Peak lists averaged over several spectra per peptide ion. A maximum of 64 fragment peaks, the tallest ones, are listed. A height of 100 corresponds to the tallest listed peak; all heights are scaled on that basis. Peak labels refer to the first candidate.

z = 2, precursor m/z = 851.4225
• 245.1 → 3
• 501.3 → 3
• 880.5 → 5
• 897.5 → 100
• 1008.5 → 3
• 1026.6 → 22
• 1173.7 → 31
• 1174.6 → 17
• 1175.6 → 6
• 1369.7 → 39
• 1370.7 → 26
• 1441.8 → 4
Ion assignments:
y(10)	897.5
y(11)	1026.6
y(12)	1173.7
y(14)	1369.7
y(10)-NH3	880.5
y(11)-H2O	1008.5
b(2)-NH3	245.1
a(5)	501.3
y(12) M+1	1174.6
y(14) M+1	1370.7
Candidate sequences:
  C(cam)TAPVFEPGGGGINVAR [90%]
Chemical formula: C73H116N22O23S | Residues whose order the peaks leave open: C1-A3, P4-V5, P8-R17

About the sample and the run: This sample is of Escherichia coli origin. Fragmentation technique: HCD. The fragment scans are low resolution (about ±0.5 m/z).